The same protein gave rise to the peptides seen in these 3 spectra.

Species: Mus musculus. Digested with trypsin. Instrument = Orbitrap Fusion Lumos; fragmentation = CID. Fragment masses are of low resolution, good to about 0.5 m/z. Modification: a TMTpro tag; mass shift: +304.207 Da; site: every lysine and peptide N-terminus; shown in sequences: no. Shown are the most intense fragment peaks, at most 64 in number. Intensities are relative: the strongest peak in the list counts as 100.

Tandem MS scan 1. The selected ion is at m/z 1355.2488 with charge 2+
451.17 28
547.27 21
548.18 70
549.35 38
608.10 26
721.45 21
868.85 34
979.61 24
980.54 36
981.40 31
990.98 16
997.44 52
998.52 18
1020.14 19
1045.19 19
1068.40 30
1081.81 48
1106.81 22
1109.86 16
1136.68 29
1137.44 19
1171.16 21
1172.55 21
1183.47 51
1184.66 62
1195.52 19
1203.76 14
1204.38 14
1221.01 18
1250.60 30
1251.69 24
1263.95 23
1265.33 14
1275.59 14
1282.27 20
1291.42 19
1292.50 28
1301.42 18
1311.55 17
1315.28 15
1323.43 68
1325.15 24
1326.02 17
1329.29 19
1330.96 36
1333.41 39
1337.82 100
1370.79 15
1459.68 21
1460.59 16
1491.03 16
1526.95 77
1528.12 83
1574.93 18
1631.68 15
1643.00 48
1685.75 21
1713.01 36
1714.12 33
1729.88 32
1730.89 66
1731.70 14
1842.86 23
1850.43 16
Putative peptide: TSDIFEADFENGVKPK
Certainty: very high
Assignments: 451.17 = y1 | 548.18 = y2 | 608.10 = b3 | 721.45 = b4 | 979.61 = b6-H2O | 980.54 = y3 | 997.44 = b6 | 998.52 = b6 M+1 | 1068.40 = b7 | 1081.81 = b14(2+) | 1136.68 = y5 | 1183.47 = b8 | 1250.60 = y6 | 1251.69 = y6 M+1 | 1459.68 = b10 | 1460.59 = b10 M+1 | 1526.95 = y8 | 1528.12 = y8 M+1 | 1713.01 = y10 | 1714.12 = y10 M+1 | 1729.88 = b13

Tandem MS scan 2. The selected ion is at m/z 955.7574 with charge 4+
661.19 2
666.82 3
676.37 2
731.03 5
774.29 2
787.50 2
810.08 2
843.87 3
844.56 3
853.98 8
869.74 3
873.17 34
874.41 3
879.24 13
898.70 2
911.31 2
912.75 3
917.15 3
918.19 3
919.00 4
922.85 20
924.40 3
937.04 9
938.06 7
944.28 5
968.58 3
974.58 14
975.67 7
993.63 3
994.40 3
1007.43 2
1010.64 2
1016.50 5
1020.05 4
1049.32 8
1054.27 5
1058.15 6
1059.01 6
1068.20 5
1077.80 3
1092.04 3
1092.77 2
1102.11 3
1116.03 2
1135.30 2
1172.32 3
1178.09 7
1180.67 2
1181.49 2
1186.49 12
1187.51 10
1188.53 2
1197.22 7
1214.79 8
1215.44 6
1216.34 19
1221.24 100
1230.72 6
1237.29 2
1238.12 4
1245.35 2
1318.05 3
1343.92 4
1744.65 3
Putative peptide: LEELERQEELLGELESKPDTVIANGEDR
Certainty: very high
Assignments: 661.19 = y6 | 676.37 = b3 | 774.29 = y7 | 873.17 = y8 | 879.24 = b17(3+) | 937.04 = b13(2+) | 974.58 = y9 or y15(2+) | 993.63 = b14(2+) | 1049.32 = b15-H2O(2+) or y25(3+) | 1058.15 = b15(2+) | 1180.67 = y19(2+) | 1186.49 = y11 | 1187.51 = y11 M+1 | 1216.34 = b27(3+) | 1245.35 = y20(2+)

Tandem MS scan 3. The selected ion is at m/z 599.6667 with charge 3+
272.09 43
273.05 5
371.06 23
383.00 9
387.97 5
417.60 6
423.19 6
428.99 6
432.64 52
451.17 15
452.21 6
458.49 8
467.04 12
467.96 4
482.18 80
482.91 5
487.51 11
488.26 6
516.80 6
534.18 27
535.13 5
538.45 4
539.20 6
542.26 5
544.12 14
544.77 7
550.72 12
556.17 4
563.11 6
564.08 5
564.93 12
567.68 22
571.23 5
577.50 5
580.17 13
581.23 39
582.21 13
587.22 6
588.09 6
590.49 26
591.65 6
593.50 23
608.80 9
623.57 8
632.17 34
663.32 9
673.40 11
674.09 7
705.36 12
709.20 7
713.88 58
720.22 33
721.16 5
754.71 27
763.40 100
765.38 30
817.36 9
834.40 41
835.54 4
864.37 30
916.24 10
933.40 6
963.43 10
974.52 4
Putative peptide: VFVDVVNGEYVPR
Certainty: very high
Assignments: 272.09 = y2 | 371.06 = y3 | 417.60 = y7(2+) | 432.64 = b5(2+) | 467.04 = y8(2+) | 482.18 = b6(2+) | 516.80 = y9(2+) | 534.18 = y4 | 535.13 = y4 M+1 | 539.20 = b7(2+) | 567.68 = b8(2+) | 623.57 = y11(2+) or b9-H2O(2+) | 632.17 = b9(2+) | 663.32 = y5 | 713.88 = b10(2+) | 720.22 = y6 | 721.16 = y6 M+1 | 763.40 = b11(2+) | 765.38 = b4 | 834.40 = y7 | 835.54 = y7 M+1 | 864.37 = b5 | 933.40 = y8 | 963.43 = b6

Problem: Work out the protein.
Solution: Unconventional prefoldin RPB5 interactor (Uri1, Q3TLD5).

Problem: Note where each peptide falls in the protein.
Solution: TSDIFEADFENGVKPK (185-200), LEELERQEELLGELESKPDTVIANGEDR (212-239), VFVDVVNGEYVPR (391-403).

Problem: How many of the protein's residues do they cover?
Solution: The sequence coverage is 57 of 531 residues, equal to 11%.